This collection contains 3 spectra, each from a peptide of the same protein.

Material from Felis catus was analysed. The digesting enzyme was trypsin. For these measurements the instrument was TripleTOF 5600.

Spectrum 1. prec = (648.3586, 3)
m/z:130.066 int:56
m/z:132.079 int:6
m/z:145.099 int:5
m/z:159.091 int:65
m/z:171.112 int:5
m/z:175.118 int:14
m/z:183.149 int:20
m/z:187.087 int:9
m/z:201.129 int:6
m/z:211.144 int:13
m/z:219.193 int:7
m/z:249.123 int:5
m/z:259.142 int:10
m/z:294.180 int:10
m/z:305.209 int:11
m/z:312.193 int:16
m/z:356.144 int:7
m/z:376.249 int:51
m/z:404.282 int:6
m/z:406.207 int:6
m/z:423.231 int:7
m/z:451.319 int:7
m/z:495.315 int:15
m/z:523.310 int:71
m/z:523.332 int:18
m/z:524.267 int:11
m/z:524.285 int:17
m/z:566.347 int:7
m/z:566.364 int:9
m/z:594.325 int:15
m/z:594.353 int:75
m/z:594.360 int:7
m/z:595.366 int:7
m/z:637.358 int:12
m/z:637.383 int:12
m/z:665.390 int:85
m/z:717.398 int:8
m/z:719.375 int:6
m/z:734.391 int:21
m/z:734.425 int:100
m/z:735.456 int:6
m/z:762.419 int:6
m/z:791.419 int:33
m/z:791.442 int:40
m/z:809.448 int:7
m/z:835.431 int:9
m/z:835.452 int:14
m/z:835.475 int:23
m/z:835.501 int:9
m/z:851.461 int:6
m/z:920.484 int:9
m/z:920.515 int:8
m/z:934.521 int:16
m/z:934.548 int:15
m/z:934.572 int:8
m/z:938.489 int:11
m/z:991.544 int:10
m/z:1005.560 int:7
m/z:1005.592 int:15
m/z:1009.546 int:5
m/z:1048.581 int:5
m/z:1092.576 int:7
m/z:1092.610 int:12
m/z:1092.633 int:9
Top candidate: [+304.2054]-AFAAWSAVTPLTFTR
How sure: 0.99
Close rivals: none
Peaks accounted for:
| m/z | ion |
|---|---|
| 159.091 | immonium W |
| 171.112 | int AV |
| 175.118 | y1 |
| 183.149 | int PL-CO |
| 211.144 | int PL |
| 249.123 | int TF |
| 259.142 | y2-NH3 |
| 294.180 | int TPL-H2O |
| 305.209 | tag ion |
| 312.193 | int TPL |
| 376.249 | b1 |
| 406.207 | y3-NH3 |
| 423.231 | y3 |
| 495.315 | a2 |
| 523.310 | b2 |
| 524.285 | y4 |
| 566.364 | a3 |
| 594.353 | b3 |
| 637.358 | y5 |
| 665.390 | b4 |
| 717.398 | y6-NH3 |
| 734.425 | y6 |
| 835.475 | y7 |
| 851.461 | b5 |
| 920.484 | b6-H2O |
| 934.548 | y8 |
| 938.489 | b6 |
| 991.544 | b7-H2O |
| 1005.560 | y9 |
| 1009.546 | b7 |
| 1092.610 | y10 |

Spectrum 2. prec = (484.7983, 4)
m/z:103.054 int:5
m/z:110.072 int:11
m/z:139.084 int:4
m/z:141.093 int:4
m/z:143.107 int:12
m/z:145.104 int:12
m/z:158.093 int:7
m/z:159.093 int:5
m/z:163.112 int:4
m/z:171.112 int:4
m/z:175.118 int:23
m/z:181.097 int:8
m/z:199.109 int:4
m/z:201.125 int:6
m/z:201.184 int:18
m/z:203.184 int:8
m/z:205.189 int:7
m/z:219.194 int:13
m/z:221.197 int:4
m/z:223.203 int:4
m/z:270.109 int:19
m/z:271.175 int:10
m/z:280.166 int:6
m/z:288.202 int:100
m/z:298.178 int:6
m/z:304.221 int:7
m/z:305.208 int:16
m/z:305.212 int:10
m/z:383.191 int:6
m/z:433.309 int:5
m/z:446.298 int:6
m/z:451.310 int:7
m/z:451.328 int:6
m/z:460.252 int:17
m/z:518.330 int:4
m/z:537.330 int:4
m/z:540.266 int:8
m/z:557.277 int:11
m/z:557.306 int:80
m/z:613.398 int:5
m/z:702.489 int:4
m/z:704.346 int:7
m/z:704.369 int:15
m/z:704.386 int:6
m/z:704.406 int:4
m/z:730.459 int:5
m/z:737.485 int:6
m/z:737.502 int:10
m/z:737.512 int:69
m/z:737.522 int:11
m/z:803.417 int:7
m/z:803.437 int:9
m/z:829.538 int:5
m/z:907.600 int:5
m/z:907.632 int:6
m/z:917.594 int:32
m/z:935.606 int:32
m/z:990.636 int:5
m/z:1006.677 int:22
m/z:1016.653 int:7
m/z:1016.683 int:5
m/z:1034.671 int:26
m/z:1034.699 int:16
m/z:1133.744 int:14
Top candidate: [+304.2054]-K[+304.2054]PTVVVFPGDLR
How sure: 0.99
Close rivals: none
Peaks accounted for:
| m/z | ion |
|---|---|
| 158.093 | y1-NH3 |
| 175.118 | y1 |
| 270.109 | int PGD |
| 271.175 | y2-NH3 |
| 288.202 | y2 |
| 305.212 | tag ion |
| 383.191 | int PGDL |
| 460.252 | y4 |
| 557.306 | y5 |
| 704.369 | y6 |
| 730.459 | b8-NH3 2+ |
| 737.512 | b1 |
| 803.437 | y7 |
| 917.594 | b3-H2O |
| 935.606 | b3 |
| 1006.677 | a4 |
| 1034.671 | b4 |
| 1133.744 | b5 |

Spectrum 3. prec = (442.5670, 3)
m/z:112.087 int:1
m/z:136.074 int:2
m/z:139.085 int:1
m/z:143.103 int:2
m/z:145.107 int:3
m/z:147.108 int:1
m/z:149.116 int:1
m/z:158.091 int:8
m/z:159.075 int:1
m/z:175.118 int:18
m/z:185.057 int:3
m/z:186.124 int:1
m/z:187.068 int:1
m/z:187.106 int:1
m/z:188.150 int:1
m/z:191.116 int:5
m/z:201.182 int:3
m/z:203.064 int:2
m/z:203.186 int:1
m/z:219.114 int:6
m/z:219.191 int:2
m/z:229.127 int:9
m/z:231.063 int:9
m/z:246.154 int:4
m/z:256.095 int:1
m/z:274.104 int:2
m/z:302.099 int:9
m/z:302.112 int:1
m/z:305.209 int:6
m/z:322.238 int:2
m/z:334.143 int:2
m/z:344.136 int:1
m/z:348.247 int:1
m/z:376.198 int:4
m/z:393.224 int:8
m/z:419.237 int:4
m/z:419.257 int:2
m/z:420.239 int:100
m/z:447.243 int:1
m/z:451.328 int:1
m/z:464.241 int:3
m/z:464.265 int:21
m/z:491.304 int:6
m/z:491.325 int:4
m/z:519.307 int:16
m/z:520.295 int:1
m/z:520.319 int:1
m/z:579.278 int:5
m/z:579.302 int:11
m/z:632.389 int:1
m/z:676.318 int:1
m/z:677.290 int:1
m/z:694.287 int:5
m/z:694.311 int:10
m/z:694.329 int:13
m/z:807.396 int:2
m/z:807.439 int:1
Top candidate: [+304.2054]-DVIDDAFAR
How sure: 0.99
Close rivals: none
Peaks accounted for:
| m/z | ion |
|---|---|
| 112.087 | immonium R-NH3 |
| 158.091 | y1-NH3 |
| 175.118 | y1 |
| 229.127 | y2-NH3 |
| 246.154 | y2 |
| 302.099 | int DDA |
| 305.209 | tag ion |
| 376.198 | y3-NH3 |
| 393.224 | y3 |
| 420.239 | b1 |
| 464.265 | y4 |
| 491.304 | a2 |
| 519.307 | b2 |
| 579.278 | y5 |
| 632.389 | b3 |
| 677.290 | y6-NH3 |
| 694.311 | y6 |
| 807.396 | y7 |

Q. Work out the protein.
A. Matrix metalloproteinase-9 (MMP9, A0ABI7XZ80).

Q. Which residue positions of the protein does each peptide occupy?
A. KPTVVVFPGDLR (25-36), DVIDDAFAR (135-143), AFAAWSAVTPLTFTR (144-158).

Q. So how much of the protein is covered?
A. They cover 5% of the protein, 36 of its 705 residues.